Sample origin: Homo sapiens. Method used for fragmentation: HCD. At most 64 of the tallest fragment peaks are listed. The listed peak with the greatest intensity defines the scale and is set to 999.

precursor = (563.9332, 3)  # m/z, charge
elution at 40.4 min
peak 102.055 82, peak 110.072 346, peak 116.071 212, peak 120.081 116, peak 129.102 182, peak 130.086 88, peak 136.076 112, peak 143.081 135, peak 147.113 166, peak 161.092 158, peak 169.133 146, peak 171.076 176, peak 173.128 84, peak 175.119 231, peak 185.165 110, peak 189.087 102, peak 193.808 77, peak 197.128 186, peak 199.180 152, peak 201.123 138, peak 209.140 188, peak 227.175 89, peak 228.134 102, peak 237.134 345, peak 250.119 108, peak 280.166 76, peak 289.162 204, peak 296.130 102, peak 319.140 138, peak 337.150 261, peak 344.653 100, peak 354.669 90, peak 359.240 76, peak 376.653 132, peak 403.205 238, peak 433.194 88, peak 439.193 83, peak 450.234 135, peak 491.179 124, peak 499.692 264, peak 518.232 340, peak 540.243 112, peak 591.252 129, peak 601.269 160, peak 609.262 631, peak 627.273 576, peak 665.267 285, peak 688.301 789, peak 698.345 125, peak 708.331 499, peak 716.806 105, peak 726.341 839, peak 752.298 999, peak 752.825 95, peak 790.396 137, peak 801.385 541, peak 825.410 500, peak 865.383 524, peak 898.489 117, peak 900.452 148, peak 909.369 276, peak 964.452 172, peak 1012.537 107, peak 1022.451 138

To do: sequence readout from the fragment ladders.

Neutral mass 1688.778 Da (precursor m/z 563.9332, 3+).

y series (read from the C-terminus; start 19.018, water plus a proton):
y1 175.119: +156.101 = R
y2 289.162: +114.043 = N
y3 403.205: +114.043 = N
y4 518.232: +115.027 = D
y5 665.267: +147.035 = M(+15.99)
y6 752.298: +87.031 = S
y7 865.383: +113.085 = L/I
y8 964.452: +99.069 = V
The last y ion falls 725.33 short of MH+, which corresponds to unidentified residues

Stepping through the b ions from the N-terminus, beginning from a proton (1.007):
b2 237.134: +236.127 = a gap, perhaps H + V
b4 439.193: +202.059 = a gap, perhaps A + M, or D + S
b5 540.243: +101.050 = T
b6 627.273: +87.030 = S
b7 726.341: +99.068 = V
b8 825.410: +99.069 = V

Together the steps give (236.127 Da)(202.059 Da)TSVVLSM(+15.99)DNNR, with each open stretch written as its mass. L stands for leucine or isoleucine, which have the same mass.

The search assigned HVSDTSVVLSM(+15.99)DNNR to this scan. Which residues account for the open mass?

236.127: HV, 236.127 by calculation
202.059: SD, 202.059 by calculation
The whole peptide comes to 1688.779 Da, against 1688.778 measured.

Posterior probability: 99%
Fragment ions: 175.12 y1+ +R | 289.16 y2+ +N | 403.21 y3+ +N | 518.23 y4+ +D | 665.27 y5+ +M(+15.99) | 752.30 y6+ +S | 376.65 y6++ | 865.38 y7+ +L | 433.19 y7++ | 964.45 y8+ +V | 237.13 b2+ +HV | 439.19 b4+ +SD | 540.24 b5+ +T | 627.27 b6+ +S | 726.34 b7+ +V | 825.41 b8+ +V | 601.27 y5-CH4SO+ | 688.30 y6-CH4SO+ | 344.65 y6-CH4SO++ | 801.39 y7-CH4SO+ | 900.45 y8-CH4SO+ | 609.26 b6-H2O+ | 708.33 b7-H2O+ | 354.67 b7-H2O++ | 209.14 a2+ | 698.35 a7+ | 161.09 TS-CO internal | 171.08 TS-H2O internal | 173.13 LS-CO internal | 189.09 TS internal | 201.12 LS internal | 110.07 imm(H)